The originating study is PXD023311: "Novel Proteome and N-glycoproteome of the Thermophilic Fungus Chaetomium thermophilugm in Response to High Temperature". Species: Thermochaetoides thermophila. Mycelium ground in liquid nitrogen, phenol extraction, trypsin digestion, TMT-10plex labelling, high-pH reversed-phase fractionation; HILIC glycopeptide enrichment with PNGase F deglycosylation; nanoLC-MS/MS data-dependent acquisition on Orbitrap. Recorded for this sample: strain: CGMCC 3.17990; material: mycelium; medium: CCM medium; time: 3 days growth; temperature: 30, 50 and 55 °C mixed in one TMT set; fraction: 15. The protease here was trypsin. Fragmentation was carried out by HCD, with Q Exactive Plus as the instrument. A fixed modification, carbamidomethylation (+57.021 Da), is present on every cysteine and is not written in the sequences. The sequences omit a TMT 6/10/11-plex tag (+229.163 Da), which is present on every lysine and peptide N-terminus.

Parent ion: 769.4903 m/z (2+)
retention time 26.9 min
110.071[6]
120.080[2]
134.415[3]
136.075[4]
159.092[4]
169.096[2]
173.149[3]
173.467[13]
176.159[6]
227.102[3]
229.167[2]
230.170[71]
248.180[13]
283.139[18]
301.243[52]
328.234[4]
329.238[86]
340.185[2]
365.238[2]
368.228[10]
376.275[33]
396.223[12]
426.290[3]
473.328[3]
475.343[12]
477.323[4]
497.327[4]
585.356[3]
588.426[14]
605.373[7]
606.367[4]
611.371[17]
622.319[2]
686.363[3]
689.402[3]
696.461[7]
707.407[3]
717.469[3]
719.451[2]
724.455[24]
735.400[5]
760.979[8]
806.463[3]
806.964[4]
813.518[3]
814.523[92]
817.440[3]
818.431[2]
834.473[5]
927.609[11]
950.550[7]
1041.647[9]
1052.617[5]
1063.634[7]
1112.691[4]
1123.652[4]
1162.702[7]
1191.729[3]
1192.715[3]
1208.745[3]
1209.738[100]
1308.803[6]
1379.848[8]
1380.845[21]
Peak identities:
| m/z | ion |
|---|---|
| 376.275 | y1 |
| 475.343 | y2 |
| 588.426 | y3 |
| 717.469 | y4 |
| 814.523 | y5 |
| 927.609 | y6 |
| 1041.647 | y7 |
| 1112.691 | y8 |
| 1209.738 | y9 |
| 605.373 | y9^2 |
| 329.238 | b1 |
| 426.290 | b2 |
| 497.327 | b3 |
| 611.371 | b4 |
| 724.455 | b5 |
| 950.550 | b7 |
| 1063.634 | b8 |
| 1162.702 | b9 |
| 1191.729 | y9-18 |
| 1192.715 | y9-17 |
| 301.243 | a1 |
| 696.461 | a5 |
| 760.979 | parent-17^2 |
| 169.096 | int. PA |
| 227.102 | int. PE |
| 283.139 | int. PAN |
| 340.185 | int. LPE |
| 396.223 | int. PANL |
| 622.319 | int. PANLPE |
| 230.170 | whole tag |
Putative peptide: VPANLPELVK (99%)
Mods: only the fixed ones
Elemental formula: C66[13C]8H126N14[15N]2O18
Calculated monoisotopic mass: 1536.9645 Da
Share of listed intensity explained: 79%
Bond coverage: 9 of 9
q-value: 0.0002
Source protein: Acyl-coenzyme A diphosphatase SCS3 (SCS3, G0S3N1)
Location: 319-328
Precursor neutral mass: 1536.966 Da
Order not shown by the fragments: none